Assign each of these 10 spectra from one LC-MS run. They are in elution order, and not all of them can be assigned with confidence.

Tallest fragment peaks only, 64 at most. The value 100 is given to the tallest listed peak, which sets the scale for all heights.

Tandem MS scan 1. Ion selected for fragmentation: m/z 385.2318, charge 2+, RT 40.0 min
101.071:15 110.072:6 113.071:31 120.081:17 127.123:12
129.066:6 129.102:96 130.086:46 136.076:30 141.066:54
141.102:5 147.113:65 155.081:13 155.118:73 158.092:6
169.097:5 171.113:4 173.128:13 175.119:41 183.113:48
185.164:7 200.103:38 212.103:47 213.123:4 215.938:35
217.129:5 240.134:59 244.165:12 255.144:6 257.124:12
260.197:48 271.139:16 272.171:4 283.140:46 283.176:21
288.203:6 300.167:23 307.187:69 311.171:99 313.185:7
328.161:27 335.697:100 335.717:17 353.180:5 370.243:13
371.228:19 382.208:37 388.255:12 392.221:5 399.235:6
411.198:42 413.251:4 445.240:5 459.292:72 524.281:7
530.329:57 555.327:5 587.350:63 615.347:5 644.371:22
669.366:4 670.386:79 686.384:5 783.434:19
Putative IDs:
1. [Delta:H(2)C(2)]-VGGAAQIK (90%)
Calculated mass: 768.4494 Da; Mass error: -0.4 ppm; Residues the ladder does not order: none
Ion assignments: 101.071 (immonium Q), 129.066 (internal GA), 129.102 (y(1)-H2O), 130.086 (y(1)-NH3), 147.113 (y(1)), 155.118 (a(2)), 183.113 (b(2)), 200.103 (internal AQ), 240.134 (b(3)), 257.124 (internal GGAA), 260.197 (y(2)), 271.139 (internal AAQ), 283.176 (a(4)), 311.171 (b(4)), 313.185 (internal AQI), 328.161 (internal GAAQ), 370.243 (y(3)-H2O), 371.228 (y(3)-NH3), 382.208 (b(5)), 388.255 (y(3)), 459.292 (y(4)), 530.329 (y(5)), 587.350 (y(6)), 644.371 (y(7))

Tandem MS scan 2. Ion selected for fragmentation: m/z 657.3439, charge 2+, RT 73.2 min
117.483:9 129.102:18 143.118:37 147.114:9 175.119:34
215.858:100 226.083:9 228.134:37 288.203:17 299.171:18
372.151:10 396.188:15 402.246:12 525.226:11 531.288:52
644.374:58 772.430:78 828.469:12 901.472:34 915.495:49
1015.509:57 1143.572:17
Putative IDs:
1. GLGANEQVE[Methyl]NLR (40%)
Ion assignments: 143.118 (a(2)), 175.119 (y(1)), 228.134 (b(3)), 288.203 (y(2)), 299.171 (b(4)), 372.151 (internal NEQ), 396.188 (b(5)-NH3), 402.246 (y(3)), 525.226 (b(6)-NH3), 644.374 (y(5)), 772.430 (y(6)), 901.472 (y(7)), 1015.509 (y(8)), 1143.572 (y(10))

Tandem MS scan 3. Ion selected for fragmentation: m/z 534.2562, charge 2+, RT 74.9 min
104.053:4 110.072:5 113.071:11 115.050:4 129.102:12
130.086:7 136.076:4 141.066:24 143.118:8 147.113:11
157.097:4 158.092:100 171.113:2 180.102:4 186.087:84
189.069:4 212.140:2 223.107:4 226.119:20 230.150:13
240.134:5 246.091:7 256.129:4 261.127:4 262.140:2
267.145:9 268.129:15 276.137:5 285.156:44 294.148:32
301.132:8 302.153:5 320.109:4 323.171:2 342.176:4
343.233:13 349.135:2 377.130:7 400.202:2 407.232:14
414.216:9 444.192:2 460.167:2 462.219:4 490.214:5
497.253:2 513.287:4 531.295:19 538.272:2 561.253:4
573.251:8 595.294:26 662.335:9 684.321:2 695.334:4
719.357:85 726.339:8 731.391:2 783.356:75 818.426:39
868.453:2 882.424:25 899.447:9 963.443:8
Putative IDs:
1. NAVGMGMLM[Oxidation]K (99%)
Chemical formula: C43H78N12O13S3; Calculated mass: 1066.4973 Da; Mass error: +0.5 ppm; Specificity: one end was not made by the enzyme; Residues the ladder does not order: N1-A2
Ion assignments: 104.053 (immonium M), 129.102 (y(1)-H2O), 130.086 (y(1)-NH3), 143.118 (internal AV-CO), 147.113 (y(1)), 157.097 (internal VG), 158.092 (a(2)), 171.113 (internal AV), 186.087 (b(2)), 189.069 (internal GM), 230.150 (y(2)-CH4SO), 246.091 (internal GMG), 261.127 (internal LM[Oxidation]), 267.145 (b(3)-H2O), 268.129 (b(3)-NH3), 276.137 (y(2)-H2O), 285.156 (b(3)), 294.148 (y(2)), 302.153 (internal GML), 320.109 (internal MGM), 342.176 (b(4)), 343.233 (y(3)-CH4SO), 377.130 (internal GMGM), 407.232 (y(3)), 531.295 (y(5)-CH4SO), 538.272 (y(4)), 595.294 (y(5)), 662.335 (y(6)-CH4SO), 719.357 (y(7)-CH4SO), 726.339 (y(6)), 783.356 (y(7)), 818.426 (y(8)-CH4SO), 882.424 (y(8))

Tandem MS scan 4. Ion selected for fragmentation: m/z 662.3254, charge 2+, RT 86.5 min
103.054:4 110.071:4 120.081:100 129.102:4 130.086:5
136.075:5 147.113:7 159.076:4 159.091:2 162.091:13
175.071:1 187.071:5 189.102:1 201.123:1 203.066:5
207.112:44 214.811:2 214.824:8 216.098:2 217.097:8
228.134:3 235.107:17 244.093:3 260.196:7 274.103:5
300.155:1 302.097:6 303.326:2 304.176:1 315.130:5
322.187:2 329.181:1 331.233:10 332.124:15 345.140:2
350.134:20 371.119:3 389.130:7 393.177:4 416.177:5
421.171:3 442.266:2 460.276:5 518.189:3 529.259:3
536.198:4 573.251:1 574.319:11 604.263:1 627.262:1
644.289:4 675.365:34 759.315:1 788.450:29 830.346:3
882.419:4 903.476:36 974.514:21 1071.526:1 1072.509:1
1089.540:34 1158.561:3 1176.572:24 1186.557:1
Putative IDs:
1. FSDATLNS[Formyl]EALK (45%)
2. FSDAT[Formyl]LNSEALK (40%)
The site of the modification is ambiguous.
Ion assignments for the leading candidate: 120.081 (immonium F), 129.102 (y(1)-H2O), 130.086 (y(1)-NH3), 147.113 (y(1)), 159.076 (internal DA-CO), 175.071 (internal SD-CO), 187.071 (internal DA), 203.066 (internal SD), 207.112 (a(2)), 217.097 (b(2)-H2O), 228.134 (internal LN), 235.107 (b(2)), 260.196 (y(2)), 274.103 (internal SDA), 329.181 (internal TLN), 331.233 (y(3)), 332.124 (b(3)-H2O), 350.134 (b(3)), 393.177 (a(4)), 421.171 (b(4)), 442.266 (y(4)-H2O), 460.276 (y(4)), 903.476 (y(8)), 974.514 (y(9)), 1071.526 (y(10)-H2O), 1072.509 (y(10)-NH3), 1089.540 (y(10)), 1158.561 (y(11)-H2O), 1176.572 (y(11))

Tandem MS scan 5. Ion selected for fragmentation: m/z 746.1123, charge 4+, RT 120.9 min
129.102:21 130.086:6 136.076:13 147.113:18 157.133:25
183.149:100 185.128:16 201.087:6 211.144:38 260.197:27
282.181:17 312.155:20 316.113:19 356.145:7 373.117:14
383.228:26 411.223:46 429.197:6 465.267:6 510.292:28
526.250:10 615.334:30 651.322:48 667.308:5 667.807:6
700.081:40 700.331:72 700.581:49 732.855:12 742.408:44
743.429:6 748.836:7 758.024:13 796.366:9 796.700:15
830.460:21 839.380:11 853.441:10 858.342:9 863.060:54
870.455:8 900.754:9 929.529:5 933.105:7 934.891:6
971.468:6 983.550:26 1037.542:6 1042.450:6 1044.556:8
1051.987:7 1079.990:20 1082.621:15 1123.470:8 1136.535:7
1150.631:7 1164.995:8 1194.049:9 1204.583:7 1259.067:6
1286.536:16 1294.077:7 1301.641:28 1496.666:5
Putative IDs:
1. LAPIAEDLGC[Carbamidomethyl]ADRLYPC[Carbamidomethyl]DVSKPEEIK + a sodium ion in place of a proton (+21.982 Da) (site open) (90%)
Ion assignments: 129.102 (y(1)-H2O), 130.086 (y(1)-NH3), 136.076 (immonium Y), 147.113 (y(1)), 157.133 (a(2)), 185.128 (b(2)), 260.197 (y(2)), 282.181 (b(3)), 316.113 (internal AED), 356.145 (internal PEE), 373.117 (internal PC[Carbamidomethyl]D), 411.223 (internal PIAE), 429.197 (internal IAED), 465.267 (y(8)^2+), 526.250 (internal PIAED), 615.334 (y(5)), 651.322 (y(11)^2+), 700.081 (y(24)^4+), 700.331 (y(24)^4+ iso1), 700.581 (y(24)^4+ iso2), 732.855 (y(12)^2+), 743.429 (y(6)), 758.024 (y(19)^3+), 796.366 (y(20)^3+), 796.700 (y(20)^3+ iso1), 830.460 (y(7)), 839.380 (y(21)^3+), 863.060 (y(22)^3+), 900.754 (y(23)^3+), 929.529 (y(8)), 933.105 (y(24)^3+), 971.468 (y(16)^2+), 1044.556 (y(9)), 1079.990 (y(18)^2+), 1136.535 (y(19)^2+), 1194.049 (y(20)^2+), 1204.583 (y(10)), 1294.077 (y(22)^2+), 1301.641 (y(11))

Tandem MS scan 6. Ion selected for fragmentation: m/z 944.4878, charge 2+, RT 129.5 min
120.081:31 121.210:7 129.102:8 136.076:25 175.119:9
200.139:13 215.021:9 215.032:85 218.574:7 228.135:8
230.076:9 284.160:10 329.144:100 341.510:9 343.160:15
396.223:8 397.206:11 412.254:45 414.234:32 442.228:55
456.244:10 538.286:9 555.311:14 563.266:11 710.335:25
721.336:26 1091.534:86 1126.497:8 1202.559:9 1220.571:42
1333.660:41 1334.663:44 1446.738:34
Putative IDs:
1. VN[Deamidated]NIIIEPNAVFEGETK (65%)
2. VNN[Deamidated]IIIEPNAVFEGETK (25%)
The site of the modification is ambiguous.
Ion assignments for the leading candidate: 120.081 (immonium F), 129.102 (y(1)-H2O), 200.139 (internal NI-CO), 228.135 (internal NI), 230.076 (internal N[Deamidated]N), 329.144 (b(3)), 343.160 (internal N[Deamidated]NI), 414.234 (a(4)), 442.228 (b(4)), 456.244 (internal N[Deamidated]NII), 538.286 (b(5)-NH3), 555.311 (b(5)), 563.266 (y(5)), 710.335 (y(6)), 1091.534 (y(10)), 1202.559 (y(11)-H2O), 1220.571 (y(11)), 1333.660 (y(12)), 1334.663 (y(12) iso1), 1446.738 (y(13))

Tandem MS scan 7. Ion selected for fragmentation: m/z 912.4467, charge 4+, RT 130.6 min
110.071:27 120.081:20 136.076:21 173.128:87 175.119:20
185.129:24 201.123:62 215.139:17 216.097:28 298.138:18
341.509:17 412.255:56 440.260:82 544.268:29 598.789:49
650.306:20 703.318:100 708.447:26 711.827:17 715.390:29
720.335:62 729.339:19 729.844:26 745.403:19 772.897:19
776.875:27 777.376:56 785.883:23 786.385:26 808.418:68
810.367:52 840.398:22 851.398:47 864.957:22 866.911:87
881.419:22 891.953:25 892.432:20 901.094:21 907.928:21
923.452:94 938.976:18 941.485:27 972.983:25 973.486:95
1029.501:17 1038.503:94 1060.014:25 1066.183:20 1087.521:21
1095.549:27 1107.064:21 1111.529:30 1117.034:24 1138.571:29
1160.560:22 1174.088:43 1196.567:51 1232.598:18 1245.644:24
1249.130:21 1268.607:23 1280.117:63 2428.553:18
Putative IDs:
1. ELAHGITHNNPDASLMVLLVDERPEEVTDM[Oxidation]QR isolated at M+1 (85%)
Chemical formula: C153H249N45O54S2; Calculated mass: 3644.7563 Da; Residues the ladder does not order: E1-A3, H4-N9, P11-D12, V20-D21, E22-D29, M30-Q31
Ion assignments: 110.071 (immonium H), 173.128 (internal SL-CO), 175.119 (y(1)), 185.129 (internal LA), 201.123 (internal SL), 215.139 (a(2)), 544.268 (b(10)^2+), 650.306 (b(12)^2+), 703.318 (y(11)^2+), 720.335 (b(14)-H2O^2+), 729.339 (b(14)^2+), 729.844 (b(14)^2+ iso1), 776.875 (b(15)-H2O^2+), 777.376 (b(15)-NH3^2+), 785.883 (b(15)^2+), 786.385 (b(15)^2+ iso1), 810.367 (y(13)^2+), 851.398 (b(16)^2+), 866.911 (y(14)^2+), 892.432 (b(17)-NH3^2+), 907.928 (precursor-NH3^4+), 923.452 (y(15)^2+), 972.983 (y(16)^2+), 973.486 (b(9)), 1029.501 (y(17)-H2O^2+), 1038.503 (y(17)^2+), 1066.183 (b(29)^3+), 1087.521 (b(10)), 1111.529 (y(29)^3+), 1138.571 (y(19)^2+), 1174.088 (y(20)^2+), 1280.117 (y(22)^2+)

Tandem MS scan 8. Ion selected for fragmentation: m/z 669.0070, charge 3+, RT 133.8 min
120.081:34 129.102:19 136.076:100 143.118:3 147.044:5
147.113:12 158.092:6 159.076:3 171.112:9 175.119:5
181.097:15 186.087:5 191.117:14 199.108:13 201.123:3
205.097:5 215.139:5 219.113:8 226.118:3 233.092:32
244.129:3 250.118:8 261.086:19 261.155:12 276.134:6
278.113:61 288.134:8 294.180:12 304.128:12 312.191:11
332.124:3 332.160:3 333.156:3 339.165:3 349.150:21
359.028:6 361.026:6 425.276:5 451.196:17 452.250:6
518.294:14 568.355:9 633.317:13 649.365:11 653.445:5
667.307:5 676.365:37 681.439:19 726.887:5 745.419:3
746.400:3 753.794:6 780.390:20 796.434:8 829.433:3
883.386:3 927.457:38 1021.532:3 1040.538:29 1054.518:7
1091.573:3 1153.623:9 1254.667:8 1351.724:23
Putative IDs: none found

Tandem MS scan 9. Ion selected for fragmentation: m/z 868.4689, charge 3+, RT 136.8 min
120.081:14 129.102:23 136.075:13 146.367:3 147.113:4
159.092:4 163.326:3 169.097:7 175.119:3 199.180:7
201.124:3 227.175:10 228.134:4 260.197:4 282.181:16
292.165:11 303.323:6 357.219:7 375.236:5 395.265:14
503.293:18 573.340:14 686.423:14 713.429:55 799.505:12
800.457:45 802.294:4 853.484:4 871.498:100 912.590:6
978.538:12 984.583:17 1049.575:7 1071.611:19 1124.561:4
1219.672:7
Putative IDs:
1. KYPAIIILNDNEM[Oxidation]SIASPIGALSR isolated at M+1 (98%)
Chemical formula: C115H192N30O36S; Calculated mass: 2601.3836 Da; Residues the ladder does not order: K1-Y2, P3-I5, N9-M13, P18-I19, G20-A21, L22-S23
Ion assignments: 136.075 (immonium Y), 169.097 (internal PA), 175.119 (y(1)), 199.180 (internal II-CO), 201.124 (internal SI), 227.175 (internal II), 228.134 (internal LN), 282.181 (internal PAI), 292.165 (b(2)), 357.219 (y(7)^2+), 375.236 (y(3)), 395.265 (internal PAII), 503.293 (y(5)), 573.340 (b(5)), 686.423 (b(6)), 713.429 (y(7)), 799.505 (b(7)), 800.457 (y(8)), 853.484 (y(9)-H2O), 871.498 (y(9)), 912.590 (b(8)), 984.583 (y(10)), 1071.611 (y(11))

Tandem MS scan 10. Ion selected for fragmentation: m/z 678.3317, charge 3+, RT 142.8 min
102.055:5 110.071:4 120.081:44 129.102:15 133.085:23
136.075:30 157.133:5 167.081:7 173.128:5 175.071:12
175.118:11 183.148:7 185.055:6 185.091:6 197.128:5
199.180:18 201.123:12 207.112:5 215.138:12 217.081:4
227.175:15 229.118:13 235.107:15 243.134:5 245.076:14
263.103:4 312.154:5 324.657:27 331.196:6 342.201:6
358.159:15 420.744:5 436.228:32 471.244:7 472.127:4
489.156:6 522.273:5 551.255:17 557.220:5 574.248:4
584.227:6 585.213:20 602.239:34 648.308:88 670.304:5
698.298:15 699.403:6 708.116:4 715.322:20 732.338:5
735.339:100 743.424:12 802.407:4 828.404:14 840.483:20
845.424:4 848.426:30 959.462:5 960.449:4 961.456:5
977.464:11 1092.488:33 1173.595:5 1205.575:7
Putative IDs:
1. DSN[Deamidated]GNIILIDELSPDNFR (90%)
Chemical formula: C87H137N23O33; Calculated mass: 2031.9749 Da; Mass error: -0.8 ppm; Residues the ladder does not order: D1-N5, N16-F17
Ion assignments: 102.055 (immonium E), 120.081 (immonium F), 167.081 (internal SP-H2O), 173.128 (internal LS-CO), 175.071 (a(2)), 175.118 (y(1)), 185.055 (b(2)-H2O), 185.091 (internal SP), 199.180 (internal II-CO), 201.123 (internal LS), 215.138 (internal EL-CO), 217.081 (internal DE-CO), 227.175 (internal II), 229.118 (internal ID), 243.134 (internal EL), 245.076 (internal DE), 324.657 (y(5)^2+), 342.201 (internal LID), 358.159 (internal IDE), 436.228 (y(3)), 471.244 (internal LIDE), 472.127 (b(5)-NH3), 489.156 (b(5)), 551.255 (y(4)), 574.248 (a(6)), 584.227 (b(6)-H2O), 585.213 (b(6)-NH3), 602.239 (b(6)), 648.308 (y(5)), 698.298 (b(7)-NH3), 715.322 (b(7)), 735.339 (y(6)), 828.404 (b(8)), 848.426 (y(7)), 977.464 (y(8)), 1092.488 (y(9)), 1205.575 (y(10))

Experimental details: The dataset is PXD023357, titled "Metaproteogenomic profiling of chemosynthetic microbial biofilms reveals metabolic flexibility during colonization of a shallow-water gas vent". Sample conditions: organism: microbial mat metagenome (Epsilon- and Gammaproteobacteria); material: filamentous microbial biofilm; setting: shallow-water marine gas vent, about 3 m depth; extract: total protein, Laemmli buffer and urea, in-gel trypsin digest; method: label-free nanoLC-MS/MS, C18, Q Exactive HF, data-dependent acquisition. The peptides come from proteins digested with trypsin.